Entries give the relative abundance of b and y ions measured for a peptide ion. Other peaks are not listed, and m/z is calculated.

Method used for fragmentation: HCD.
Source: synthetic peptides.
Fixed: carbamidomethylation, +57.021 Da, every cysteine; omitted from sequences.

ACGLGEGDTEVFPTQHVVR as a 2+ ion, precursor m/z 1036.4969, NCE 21
1897.875, 4 "b18"; 1798.807, 3 "b17"; 1699.738, 2 "b16"; 1670.813, 10 "y15"; 1613.792, 4 "y14"; 1562.679, 4 "b15"; 1484.749, 20 "y13"; 1427.728, 4 "y12"
1312.701, 20 "y11"; 1236.520, 36 "b12"; 1211.653, 10 "y10"; 1089.452, 36 "b11"; 1082.611, 19 "y9"; 1000.978, 5 "y18 2+"; 990.383, 12 "b10"; 983.542, 72 "y8"
920.963, 23 "y17 2+"; 892.452, 4 "y16 2+"; 861.341, 5 "b9"; 836.474, 100 "y7"; 835.910, 17 "y15 2+"; 807.400, 2 "y14 2+"; 760.293, 23 "b8"; 742.878, 3 "y13 2+"
739.421, 3 "y6"; 645.266, 2 "b7"; 638.373, 3 "y5"; 588.245, 15 "b6"; 510.315, 15 "y4"; 459.202, 4 "b5"; 402.181, 6 "b4"; 373.256, 8 "y3"
289.096, 7 "b3"; 274.187, 9 "y2"; 232.075, 5 "b2"; 175.119, 19 "y1"

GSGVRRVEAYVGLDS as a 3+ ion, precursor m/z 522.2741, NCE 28
754.397, 1 "y14 2+"; 730.386, 100 "b14 2+"; 712.421, 1 "b7"; 672.873, 98 "b13 2+"; 616.331, 84 "b12 2+"; 587.820, 18 "b11 2+"; 538.286, 10 "b10 2+"; 457.252, 1 "b5"
456.754, 1 "b9 2+"; 421.236, 2 "b8 2+"; 391.182, 1 "y4"; 334.161, 1 "y3"; 221.077, 26 "y2"; 145.061, 1 "b2"; 106.050, 24 "y1"

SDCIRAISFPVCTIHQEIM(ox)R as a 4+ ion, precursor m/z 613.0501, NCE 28
1050.504, 18 "b9"; 903.435, 21 "b8"; 829.398, 8 "y6"; 817.395, 16 "y13 2+"; 816.403, 10 "b7"; 788.054, 5 "y19 3+"; 773.879, 12 "y12 2+"; 749.711, 27 "y18 3+"
703.319, 12 "b6"; 700.345, 100 "y11 2+"; 696.368, 9 "y17 3+"; 692.340, 5 "y5"; 658.673, 5 "y16 3+"; 651.818, 15 "y10 2+"; 602.284, 26 "y9 2+"; 574.282, 4 "b10 2+"
516.255, 9 "y12 3+"; 467.232, 65 "y11 3+"; 452.221, 4 "b8 2+"; 435.238, 4 "y3"; 415.203, 3 "y6 2+"; 408.705, 5 "b7 2+"; 363.097, 5 "b3"; 352.163, 7 "b6 2+"
203.066, 6 "b2"

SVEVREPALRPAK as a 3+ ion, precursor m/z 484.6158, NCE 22
868.452, 1 "b8"; 752.478, 1 "y7"; 700.362, 5 "b6"; 682.904, 2 "y12 2+"; 655.425, 1 "y6"; 653.367, 6 "b12 2+"; 633.370, 100 "y11 2+"; 584.388, 2 "y5"
571.320, 1 "b5"; 568.849, 13 "y10 2+"; 519.314, 2 "y9 2+"; 471.304, 1 "y4"; 434.730, 1 "b8 2+"; 399.211, 1 "b7 2+"; 376.742, 10 "y7 2+"; 350.685, 1 "b6 2+"
316.150, 2 "b3"; 315.203, 1 "y3"; 187.108, 17 "b2"; 147.113, 2 "y1"

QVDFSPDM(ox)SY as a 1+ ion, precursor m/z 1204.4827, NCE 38
715.260, 13 "y6"; 628.228, 100 "y5"; 531.176, 31 "y4"; 416.149, 69 "y3"; 343.161, 52 "b3"; 269.113, 47 "y2"; 228.134, 38 "b2"; 182.081, 25 "y1"

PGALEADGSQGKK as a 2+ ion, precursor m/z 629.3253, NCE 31
1160.591, 37 "y12"; 1111.538, 12 "b12"; 1103.569, 15 "y11"; 1032.532, 45 "y10"; 926.421, 10 "b10"; 919.448, 90 "y9"; 798.363, 5 "b9"; 790.405, 87 "y8"
719.368, 39 "y7"; 654.309, 30 "b7"; 604.341, 60 "y6"; 580.799, 34 "y12 2+"; 552.288, 14 "y11 2+"; 539.282, 12 "b6"; 516.770, 8 "y10 2+"; 468.245, 34 "b5"
339.203, 38 "b4"; 332.229, 16 "y3"; 275.208, 5 "y2"; 226.119, 100 "b3"; 155.081, 38 "b2"; 147.113, 22 "y1"